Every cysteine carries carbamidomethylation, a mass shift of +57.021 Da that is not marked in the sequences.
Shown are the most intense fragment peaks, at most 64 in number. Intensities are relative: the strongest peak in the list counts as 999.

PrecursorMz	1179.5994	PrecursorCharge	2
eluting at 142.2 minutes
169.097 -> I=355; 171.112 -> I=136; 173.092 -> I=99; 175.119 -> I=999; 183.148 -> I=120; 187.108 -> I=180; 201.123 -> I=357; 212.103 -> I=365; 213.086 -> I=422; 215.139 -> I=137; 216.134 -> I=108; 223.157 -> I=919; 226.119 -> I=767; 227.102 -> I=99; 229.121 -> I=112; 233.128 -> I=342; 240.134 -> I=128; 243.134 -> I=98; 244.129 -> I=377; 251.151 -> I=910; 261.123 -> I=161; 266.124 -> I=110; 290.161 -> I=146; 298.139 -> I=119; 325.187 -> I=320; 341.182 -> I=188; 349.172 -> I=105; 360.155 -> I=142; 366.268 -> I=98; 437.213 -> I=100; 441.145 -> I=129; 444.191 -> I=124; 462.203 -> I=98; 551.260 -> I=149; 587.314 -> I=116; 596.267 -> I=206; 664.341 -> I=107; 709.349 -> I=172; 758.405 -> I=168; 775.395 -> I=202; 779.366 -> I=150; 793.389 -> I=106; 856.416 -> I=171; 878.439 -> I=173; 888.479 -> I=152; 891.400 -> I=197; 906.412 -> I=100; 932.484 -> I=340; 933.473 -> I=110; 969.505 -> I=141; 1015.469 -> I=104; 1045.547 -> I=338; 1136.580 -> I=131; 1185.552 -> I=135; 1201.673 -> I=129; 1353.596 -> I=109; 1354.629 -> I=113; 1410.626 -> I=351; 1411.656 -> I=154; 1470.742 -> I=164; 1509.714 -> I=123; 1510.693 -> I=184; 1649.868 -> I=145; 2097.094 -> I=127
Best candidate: HITDEIFLTTAEVIAQQVSDK
Chance of being right: 90%
Modified residues: none
Formula: C104H168N26O36
Calculated monoisotopic mass: 2357.2115 Da
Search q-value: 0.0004
Organism: Felis catus
Precursor neutral mass: 2357.184 Da
Order taken from the database: H1-I2, T3-E5, T9-V13, A15-V18, D20-K21
Assigned peaks: 223.157 -> a2, 244.129 -> y2-H2O, 251.151 -> b2, 349.172 -> y3, 596.267 -> b5, 709.349 -> b6, 775.395 -> y7, 856.416 -> b7, 888.479 -> y8, 969.505 -> b8, 1045.547 -> y19-H2O++, 1470.742 -> b13, 1649.868 -> y15, 2097.094 -> b19

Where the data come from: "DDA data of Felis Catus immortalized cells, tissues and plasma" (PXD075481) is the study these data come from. Material from Felis catus was analysed. Conditions of this sample: material: brain tissue; health: healthy. The proteins underwent trypsin digestion. Precursors were fragmented using HCD; instrument: Q Exactive HF.